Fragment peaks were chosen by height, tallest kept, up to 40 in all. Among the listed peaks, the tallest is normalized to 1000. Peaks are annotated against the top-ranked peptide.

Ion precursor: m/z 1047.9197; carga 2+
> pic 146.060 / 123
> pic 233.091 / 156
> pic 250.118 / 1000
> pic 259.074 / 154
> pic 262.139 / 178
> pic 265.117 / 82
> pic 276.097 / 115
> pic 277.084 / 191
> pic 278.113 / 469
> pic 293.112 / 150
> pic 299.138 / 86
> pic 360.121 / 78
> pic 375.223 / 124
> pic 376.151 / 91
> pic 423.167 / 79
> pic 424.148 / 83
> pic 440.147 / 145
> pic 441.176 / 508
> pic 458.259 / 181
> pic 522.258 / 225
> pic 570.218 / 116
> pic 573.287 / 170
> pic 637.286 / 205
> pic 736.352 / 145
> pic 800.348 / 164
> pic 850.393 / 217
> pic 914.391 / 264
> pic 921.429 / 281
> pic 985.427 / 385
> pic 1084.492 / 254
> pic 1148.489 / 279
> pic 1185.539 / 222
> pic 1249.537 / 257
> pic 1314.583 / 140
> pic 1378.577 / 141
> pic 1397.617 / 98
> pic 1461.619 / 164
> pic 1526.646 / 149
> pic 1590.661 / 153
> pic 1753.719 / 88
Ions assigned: {"y2+": 262.139, "y3+": 375.223, "y4+": 522.258, "y5+": 637.286, "y6+": 800.348, "y7+": 914.391, "y8+": 985.427, "y9+": 1148.489, "y10+": 1249.537, "y11+": 1378.577, "b2+": 278.113, "b3+": 441.176, "b4+": 570.218, "y4-CH4SO+": 458.259, "y5-CH4SO+": 573.287, "y6-CH4SO+": 736.352, "y7-CH4SO+": 850.393, "y8-CH4SO+": 921.429, "y9-CH4SO+": 1084.492, "y10-CH4SO+": 1185.539, "y11-CH4SO+": 1314.583, "y12-CH4SO+": 1461.619, "y13-CH4SO+": 1590.661, "y14-CH4SO+": 1753.719, "b3-H2O+": 423.167, "b3-NH3+": 424.148, "a2+": 250.118, "internal EM[Oxidation]-H2O": 259.074, "internal TY": 265.117, "internal EM[Oxidation]": 277.084, "internal YE": 293.112, "internal DM[Oxidation]L": 376.151, "internal YEM[Oxidation]": 440.147}
Peptide call: NYYEM[Oxidation]ETYANYDM[Oxidation]LDK
Probability: 99%
Formula: C91H127N19O34S2 | Error: +0.7 ppm | Intensity explained: 90% | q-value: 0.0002 | Source protein: Larval serum protein 1 beta chain (Lsp1beta, P11996) | Position in protein: 380-395 | Protein's organism: Drosophila melanogaster | Observed mass: 2093.825 Da

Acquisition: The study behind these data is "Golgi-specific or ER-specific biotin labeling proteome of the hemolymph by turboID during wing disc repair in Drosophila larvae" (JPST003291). Sample species: Drosophila melanogaster. Sample details: material: larval hemolymph; genotype: fat body Mgat2-V5-TurboID (Golgi-targeted); treatment: wing disc ablation. The protease used was trypsin. These are HCD spectra acquired on Q Exactive.